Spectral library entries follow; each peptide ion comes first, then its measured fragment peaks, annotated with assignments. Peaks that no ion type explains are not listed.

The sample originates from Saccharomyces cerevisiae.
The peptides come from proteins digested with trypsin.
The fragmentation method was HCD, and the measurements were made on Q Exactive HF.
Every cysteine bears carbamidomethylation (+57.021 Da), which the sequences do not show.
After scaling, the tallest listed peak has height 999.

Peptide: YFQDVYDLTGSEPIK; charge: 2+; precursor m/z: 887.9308
1122.569/999 <y10>
136.076/714 <Imm-Y>
283.144/614 <a2>
959.505/474 <y9>
1336.662/473 <y12>
120.081/425 <Imm-F>
357.250/416 <y3>
129.103/364 <y1-H2O>
731.395/343 <y7>
844.481/331 <y8>
1221.641/277 <y11>
630.347/265 <y6>
244.093/264 <internal-QD>
554.218/238 <b4>
311.139/235 <b2>
147.113/227 <y1>
183.149/187 <internal-PI-CO>
201.123/181 <internal-DL-CO>
391.160/180 <internal-FQD>
330.167/172 <internal-DLT>
1447.700/170 <y13-NH3>
723.860/155 <y13-H2O++>
211.144/155 <internal-PI>
343.162/143 <internal-QDV>
1464.731/139 <y13>
215.139/126 <internal-LT>
312.156/112 <internal-DLT-H2O>
229.118/111 <internal-DL>
439.200/106 <b3>
130.087/104 <y1-NH3>
276.133/102 <internal-FQ>
378.165/97 <internal-DVY>
Confidence in the match: very strong

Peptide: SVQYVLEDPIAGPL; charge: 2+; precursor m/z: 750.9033
229.154/999 <y2>
136.076/840 <Imm-Y>
315.166/398 <b3>
478.230/301 <b4>
286.175/292 <y3>
567.353/193 <y6>
132.102/190 <y1>
577.300/137 <b5>
187.108/137 <b2>
391.198/133 <internal-VQY>
211.144/130 <y2-H2O>
559.292/124 <b5-H2O>
159.113/122 <a2>
357.216/103 <y4>
397.208/101 <internal-DPIA>
460.217/100 <b4-H2O>
268.165/84 <y3-H2O>
682.383/78 <y7>
282.181/77 <internal-PIA>
326.171/68 <internal-DPI>
339.203/66 <y4-H2O>
Confidence in the match: very strong

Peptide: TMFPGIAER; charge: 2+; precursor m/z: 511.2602
642.357/999 <y6>
205.101/516 <a2>
789.426/396 <y7>
233.095/334 <b2>
321.682/304 <y6++>
545.305/256 <y5>
120.081/249 <Imm-F>
175.119/108 <y1>
375.199/53 <y3>
625.328/51 <y6-NH3>
155.082/50 <internal-PG>
488.284/44 <y4>
395.215/38 <y7++>
268.165/35 <internal-PGI>
771.412/31 <y7-H2O>
339.204/23 <internal-PGIA>
772.400/21 <y7-NH3>
358.171/20 <y3-NH3>
468.244/20 <internal-PGIAE>
380.165/20 <b3>
304.161/19 <y2>
624.345/14 <y6-H2O>
920.469/14 <y8>
Confidence in the match: very strong